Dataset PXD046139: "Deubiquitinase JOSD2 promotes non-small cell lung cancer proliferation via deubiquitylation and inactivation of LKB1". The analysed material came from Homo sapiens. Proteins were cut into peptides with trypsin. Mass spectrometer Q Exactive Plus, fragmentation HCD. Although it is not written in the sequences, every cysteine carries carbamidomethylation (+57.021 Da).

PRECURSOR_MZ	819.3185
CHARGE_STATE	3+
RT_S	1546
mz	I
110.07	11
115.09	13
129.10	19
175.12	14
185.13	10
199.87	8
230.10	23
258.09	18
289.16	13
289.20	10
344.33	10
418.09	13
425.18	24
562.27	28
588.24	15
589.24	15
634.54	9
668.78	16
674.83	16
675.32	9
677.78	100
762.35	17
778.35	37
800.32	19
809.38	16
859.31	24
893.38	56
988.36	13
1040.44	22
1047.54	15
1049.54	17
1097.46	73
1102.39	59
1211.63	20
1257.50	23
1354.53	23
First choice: CN(-nh3)CKPTDENPCGFDSECLNR (0.70); other (0.30)
Fragment ions: 175.12: y1+, 230.10: internal PC-CO, 258.09: internal PC, 289.16: y2+, 418.09: b3+, 562.27: y4+, 668.78: y11-H2O++, 677.78: y11++, 778.35: y6+, 859.31: b7+, 893.38: y7+, 988.36: b8+, 1040.44: y8+, 1097.46: y9+, 1102.39: b9+, 1257.50: y10+, 1354.53: y11+